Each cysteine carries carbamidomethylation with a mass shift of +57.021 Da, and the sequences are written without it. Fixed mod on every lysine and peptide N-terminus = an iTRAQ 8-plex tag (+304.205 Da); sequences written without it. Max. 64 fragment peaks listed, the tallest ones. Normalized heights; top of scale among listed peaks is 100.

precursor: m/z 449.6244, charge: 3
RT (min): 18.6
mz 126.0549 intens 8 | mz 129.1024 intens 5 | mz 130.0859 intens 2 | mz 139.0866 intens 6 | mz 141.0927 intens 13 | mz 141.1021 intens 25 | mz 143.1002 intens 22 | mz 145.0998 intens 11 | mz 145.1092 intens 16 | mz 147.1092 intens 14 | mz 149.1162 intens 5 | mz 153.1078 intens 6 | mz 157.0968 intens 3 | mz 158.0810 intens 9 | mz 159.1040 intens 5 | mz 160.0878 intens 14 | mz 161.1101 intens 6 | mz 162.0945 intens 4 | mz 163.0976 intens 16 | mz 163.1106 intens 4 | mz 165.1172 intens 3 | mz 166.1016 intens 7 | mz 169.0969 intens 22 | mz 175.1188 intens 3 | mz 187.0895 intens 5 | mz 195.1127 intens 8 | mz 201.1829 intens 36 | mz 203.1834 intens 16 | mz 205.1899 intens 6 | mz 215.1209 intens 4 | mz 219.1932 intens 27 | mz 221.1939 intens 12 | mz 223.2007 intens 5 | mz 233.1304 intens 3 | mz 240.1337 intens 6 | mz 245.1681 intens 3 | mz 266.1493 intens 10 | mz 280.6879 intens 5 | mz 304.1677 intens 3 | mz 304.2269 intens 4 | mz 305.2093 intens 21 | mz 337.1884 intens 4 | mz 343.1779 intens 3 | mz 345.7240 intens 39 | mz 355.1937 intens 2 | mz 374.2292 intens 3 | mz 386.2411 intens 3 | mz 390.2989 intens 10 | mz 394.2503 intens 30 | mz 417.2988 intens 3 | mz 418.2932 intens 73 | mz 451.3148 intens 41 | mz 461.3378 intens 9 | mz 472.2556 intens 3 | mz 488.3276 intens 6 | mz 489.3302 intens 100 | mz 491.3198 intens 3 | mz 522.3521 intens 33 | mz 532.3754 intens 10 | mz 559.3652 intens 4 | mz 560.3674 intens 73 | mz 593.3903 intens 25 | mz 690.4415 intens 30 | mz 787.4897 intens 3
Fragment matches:
451.3148	y(1)
522.3521	y(2)
593.3903	y(3)
690.4415	y(4)
345.7240	y(4)++
787.4897	y(5)
394.2503	y(5)++
418.2932	b(1)
489.3302	b(2)
560.3674	b(3)
390.2989	a(1)
461.3378	a(2)
532.3754	a(3)
141.1021	AP-CO internal
169.0969	AP internal
195.1127	PP internal
240.1337	AAP internal
266.1493	APP internal
305.2093	tag ion
Top hit: LAAPPAAK
Est. probability: 99%
Runners-up: n/a
Modifications: only the fixed ones; Molecular formula: C48[13C]14H107N15[15N]2O15; Precursor error: -2.2 ppm; Taxon: Microcystis aeruginosa; Neutral mass: 1345.851 Da; Order taken from the database: none

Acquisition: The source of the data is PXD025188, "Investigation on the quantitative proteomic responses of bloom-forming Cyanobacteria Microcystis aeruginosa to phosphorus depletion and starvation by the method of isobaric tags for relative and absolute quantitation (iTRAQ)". Sample species: Microcystis aeruginosa. Sample conditions: strain: FACHB-905; material: cells; medium: BG-11 with varied phosphorus; time: 7 days; mixed conditions: phosphorus 5.4 mg/L (2 replicates), 0.054 mg/L (3 replicates), 0 mg/L (3 replicates); fraction: SCX fraction 7. Enzymatic digestion was performed using trypsin. Instrument: Q Exactive HF, HCD.